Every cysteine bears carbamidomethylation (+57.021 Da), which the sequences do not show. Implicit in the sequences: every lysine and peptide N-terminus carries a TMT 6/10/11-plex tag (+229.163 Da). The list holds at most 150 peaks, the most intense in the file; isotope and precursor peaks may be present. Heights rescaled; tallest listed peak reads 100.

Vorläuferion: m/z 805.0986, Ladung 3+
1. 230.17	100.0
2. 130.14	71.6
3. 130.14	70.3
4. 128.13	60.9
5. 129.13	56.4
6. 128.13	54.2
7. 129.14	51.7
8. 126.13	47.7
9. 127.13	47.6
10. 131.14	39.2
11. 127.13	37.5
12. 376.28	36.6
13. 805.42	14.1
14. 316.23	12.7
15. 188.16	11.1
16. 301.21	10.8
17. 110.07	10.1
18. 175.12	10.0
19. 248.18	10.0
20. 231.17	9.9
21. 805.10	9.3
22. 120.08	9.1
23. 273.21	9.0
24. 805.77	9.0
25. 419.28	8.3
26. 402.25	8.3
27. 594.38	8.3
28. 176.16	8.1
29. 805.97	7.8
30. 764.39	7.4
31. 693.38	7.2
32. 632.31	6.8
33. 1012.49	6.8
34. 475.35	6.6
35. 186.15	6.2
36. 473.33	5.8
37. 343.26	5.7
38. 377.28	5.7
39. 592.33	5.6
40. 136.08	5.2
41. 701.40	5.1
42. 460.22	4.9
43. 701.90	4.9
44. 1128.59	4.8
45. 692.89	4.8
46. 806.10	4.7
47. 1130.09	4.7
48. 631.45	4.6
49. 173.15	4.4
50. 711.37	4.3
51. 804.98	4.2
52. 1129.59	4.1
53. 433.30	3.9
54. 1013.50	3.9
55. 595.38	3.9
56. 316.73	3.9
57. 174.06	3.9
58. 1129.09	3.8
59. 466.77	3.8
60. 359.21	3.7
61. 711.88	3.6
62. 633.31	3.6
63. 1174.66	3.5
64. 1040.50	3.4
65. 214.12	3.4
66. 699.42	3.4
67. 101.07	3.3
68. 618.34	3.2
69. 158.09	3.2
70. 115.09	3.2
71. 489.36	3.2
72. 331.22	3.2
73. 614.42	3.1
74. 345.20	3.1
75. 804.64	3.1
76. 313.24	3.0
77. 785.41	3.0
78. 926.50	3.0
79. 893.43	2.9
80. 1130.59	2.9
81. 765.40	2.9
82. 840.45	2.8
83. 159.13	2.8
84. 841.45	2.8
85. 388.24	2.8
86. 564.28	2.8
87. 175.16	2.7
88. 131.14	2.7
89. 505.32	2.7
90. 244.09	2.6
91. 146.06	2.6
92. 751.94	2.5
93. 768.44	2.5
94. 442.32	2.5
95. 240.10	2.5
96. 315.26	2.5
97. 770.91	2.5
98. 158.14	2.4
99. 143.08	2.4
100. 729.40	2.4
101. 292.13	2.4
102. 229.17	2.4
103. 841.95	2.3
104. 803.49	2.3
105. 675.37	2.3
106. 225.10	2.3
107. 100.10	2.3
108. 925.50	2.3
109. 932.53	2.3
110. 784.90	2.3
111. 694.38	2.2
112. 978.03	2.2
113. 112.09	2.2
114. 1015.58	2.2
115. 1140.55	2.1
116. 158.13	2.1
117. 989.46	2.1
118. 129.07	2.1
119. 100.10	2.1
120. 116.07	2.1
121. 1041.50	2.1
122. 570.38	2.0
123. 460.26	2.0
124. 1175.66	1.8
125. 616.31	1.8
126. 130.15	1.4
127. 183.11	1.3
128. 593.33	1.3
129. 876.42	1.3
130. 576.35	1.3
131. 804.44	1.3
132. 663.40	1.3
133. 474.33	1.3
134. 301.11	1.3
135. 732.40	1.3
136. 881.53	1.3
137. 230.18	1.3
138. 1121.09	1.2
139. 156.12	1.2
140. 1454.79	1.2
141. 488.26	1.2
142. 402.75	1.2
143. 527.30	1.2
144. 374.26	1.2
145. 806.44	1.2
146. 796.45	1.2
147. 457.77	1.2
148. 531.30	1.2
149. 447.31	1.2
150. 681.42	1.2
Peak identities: y1 +K (376.28); y2 +V (475.35); y3 +R (631.45); y3^2 (316.23); y5 +GD (803.49); y6 +E (932.53); y6^2 (466.77); y7^2 +E (531.30); y8 +L (1174.66); y10^2 +QV (701.40); b1 +A (301.21); b2 +T (402.25); b3 +W[+3.9949] (592.33); b4 +T (693.38); b5 +F (840.45); b7 +GD (1012.49); b8 +Q (1140.55); y3-NH3 (614.42); y6-H2O^2 (457.77); y10-NH3^2 (692.89); b4-H2O (675.37); a1 (273.21); a2 (374.26); precursor^3 (805.10); GDQ internal (301.11); Q immonium (101.07); R-NH3 immonium (112.09); F immonium (120.08); tag ion (230.17); reporter (126.13); reporter (127.13); reporter (127.13); reporter (128.13); reporter (128.13); reporter (129.13); reporter (129.14); reporter (130.14); reporter (130.14); reporter (130.15); reporter (131.14); reporter (131.14); tag ion 13C (231.17); y3^2 13C (316.73); y1 13C (377.28); b3 13C (593.33); b4 13C (694.38); y10^2 13C (701.90); b5 13C (841.45); b7 13C (1013.50); y8 13C (1175.66)
Proposed sequence: ATW[+3.9949]TFGDQVLEEGDRVK [0.90]
Formula: C101[13C]8H171N25[15N]2O34; Calculated monoisotopic mass: 2412.2691 Da; Mass error: +2.0 ppm; Bonds covered: 14 of 16; Source protein: Titin (Ttn, A2ASS6); Location: 15215-15231; Protein's organism: Mus musculus; Neutral mass: 2412.274 Da

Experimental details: Biological source: Mus musculus. The sample: strain: C57BL/6 background; material: tibialis anterior muscle; health: mixed: healthy and Duchenne muscular dystrophy models; time: 80 weeks of age; multiplexed genotypes: wild type, mdx, mdx52 (3 mice each); fraction: IEF fraction 45. The proteins had been digested by trypsin. The spectra come from Q Exactive, and fragmentation was by HCD.